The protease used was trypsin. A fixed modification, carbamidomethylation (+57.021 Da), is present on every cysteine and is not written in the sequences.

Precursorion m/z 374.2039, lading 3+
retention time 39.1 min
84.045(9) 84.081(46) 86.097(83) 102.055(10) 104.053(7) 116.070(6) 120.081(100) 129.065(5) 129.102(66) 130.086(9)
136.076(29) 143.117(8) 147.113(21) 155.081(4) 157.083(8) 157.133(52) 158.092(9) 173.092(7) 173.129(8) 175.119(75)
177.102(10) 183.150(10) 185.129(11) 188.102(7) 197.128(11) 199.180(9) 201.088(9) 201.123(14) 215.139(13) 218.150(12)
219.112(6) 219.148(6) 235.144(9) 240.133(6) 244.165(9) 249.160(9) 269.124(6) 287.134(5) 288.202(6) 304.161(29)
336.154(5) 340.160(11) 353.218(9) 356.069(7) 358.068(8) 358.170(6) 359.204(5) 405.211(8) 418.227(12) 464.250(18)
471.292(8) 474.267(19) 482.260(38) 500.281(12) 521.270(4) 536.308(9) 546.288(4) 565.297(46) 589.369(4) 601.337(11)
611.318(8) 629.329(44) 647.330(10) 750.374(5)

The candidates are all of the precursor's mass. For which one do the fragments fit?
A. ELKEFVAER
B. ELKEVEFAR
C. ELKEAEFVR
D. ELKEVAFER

Option A, ELKEFVAER.

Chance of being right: 99%
Identified fragments: immonium F at 120.081, immonium L/I at 86.097, y(1) at 175.119, immonium K-NH3 at 84.081, b(5)-H2O at 629.329, b(4)-H2O at 482.260, y(2) at 304.161, y(4) at 474.267, a(2) at 215.139, a(1) at 102.055, b(5) at 647.330, y(1)-NH3 at 158.092, immonium E-H2O at 84.045, b(3)-H2O at 353.218, internal AE at 201.088, internal KEF at 405.211, internal AE-CO at 173.092, y(3)++ at 188.102, y(3)-NH3 at 358.170, y(6) at 750.374, y(2)-NH3 at 287.134